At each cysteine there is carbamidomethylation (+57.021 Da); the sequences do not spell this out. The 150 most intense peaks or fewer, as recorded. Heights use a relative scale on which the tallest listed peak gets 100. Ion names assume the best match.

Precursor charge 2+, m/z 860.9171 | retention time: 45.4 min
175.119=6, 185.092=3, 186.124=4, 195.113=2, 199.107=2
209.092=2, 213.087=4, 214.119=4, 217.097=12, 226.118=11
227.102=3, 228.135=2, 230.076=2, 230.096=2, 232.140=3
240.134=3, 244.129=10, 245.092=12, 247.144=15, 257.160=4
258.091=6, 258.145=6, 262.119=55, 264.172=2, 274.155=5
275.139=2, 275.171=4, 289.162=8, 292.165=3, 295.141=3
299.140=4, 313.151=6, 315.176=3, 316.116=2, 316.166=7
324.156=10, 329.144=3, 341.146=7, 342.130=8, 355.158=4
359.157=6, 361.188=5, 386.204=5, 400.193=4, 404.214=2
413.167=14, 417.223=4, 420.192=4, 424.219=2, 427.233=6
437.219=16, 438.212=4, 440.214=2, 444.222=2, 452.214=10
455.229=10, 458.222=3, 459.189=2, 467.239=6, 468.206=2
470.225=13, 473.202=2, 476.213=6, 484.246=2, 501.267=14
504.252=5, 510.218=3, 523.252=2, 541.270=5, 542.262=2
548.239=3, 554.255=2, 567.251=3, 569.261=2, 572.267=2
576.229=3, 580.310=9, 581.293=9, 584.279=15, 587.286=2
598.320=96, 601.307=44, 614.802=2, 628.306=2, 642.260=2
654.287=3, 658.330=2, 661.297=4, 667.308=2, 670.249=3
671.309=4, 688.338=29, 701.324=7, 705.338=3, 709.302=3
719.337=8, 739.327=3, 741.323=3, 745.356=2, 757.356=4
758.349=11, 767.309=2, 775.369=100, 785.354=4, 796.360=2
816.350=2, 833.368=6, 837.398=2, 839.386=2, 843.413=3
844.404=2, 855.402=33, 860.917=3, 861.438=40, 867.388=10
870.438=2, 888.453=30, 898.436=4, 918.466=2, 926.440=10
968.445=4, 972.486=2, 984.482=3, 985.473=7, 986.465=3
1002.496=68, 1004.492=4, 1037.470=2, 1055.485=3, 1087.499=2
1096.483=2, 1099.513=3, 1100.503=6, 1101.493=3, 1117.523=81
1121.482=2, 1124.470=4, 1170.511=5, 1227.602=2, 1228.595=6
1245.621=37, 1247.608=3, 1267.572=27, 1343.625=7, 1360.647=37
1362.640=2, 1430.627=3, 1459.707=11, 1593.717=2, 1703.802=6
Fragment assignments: 175.12 y1 +R, 232.14 y2 +G, 289.16 y3 +G, 417.22 y4 +Q, 504.25 y5 +S, 601.31 y6 +P, 688.34 y7 +S, 775.37 y8 +S, 888.45 y9 +I, 1002.50 y10 +N, 1117.52 y11 +D, 1245.62 y12 +K, 1360.65 y13 +D, 1459.71 y14 +V, 262.12 b2 +FN, 361.19 b3 +V, 476.21 b4 +D, 719.34 b6 +KD, 745.36 b14++, 400.19 y4-NH3, 584.28 y6-NH3, 671.31 y7-NH3, 757.36 y8-H2O, 758.35 y8-NH3, 870.44 y9-H2O, 984.48 y10-H2O, 985.47 y10-NH3, 1099.51 y11-H2O, 1100.50 y11-NH3, 1227.60 y12-H2O, 1228.60 y12-NH3, 614.80 y12-NH3++, 1343.63 y13-NH3, 245.09 b2-NH3, 459.19 b4-NH3, 587.29 b5-NH3, 701.32 b6-H2O, 816.35 b7-NH3, 860.92 parent++, 185.09 internal-SP, 186.12 internal-NV-CO, 214.12 internal-NV, 228.14 internal-NI, 230.08 internal-DN, 244.13 internal-DK, 295.14 internal-PSQ-H2O, 313.15 internal-PSQ, 329.14 internal-NVD, 359.16 internal-DKD, 458.22 internal-VDKD, 473.20 internal-DKDN
Peptide matches:
1. FNVDKDNISSPSQGGR 99%
Precursor mass error: +1.2 ppm
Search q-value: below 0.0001
From protein: Uncharacterized protein (g.27099, A0A1B6FKQ1)
Protein positions: 4-19
Observed mass: 1719.820 Da

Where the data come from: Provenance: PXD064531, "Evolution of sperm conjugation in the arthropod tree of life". Sample conditions: organism: Cuerna striata; material: spermatostyles (pooled from several males); extract: SDS-PAGE gel slice, in-gel tryptic digest; fraction: gel slice 3. Proteins were digested with trypsin. MS instrument: Orbitrap Fusion Lumos.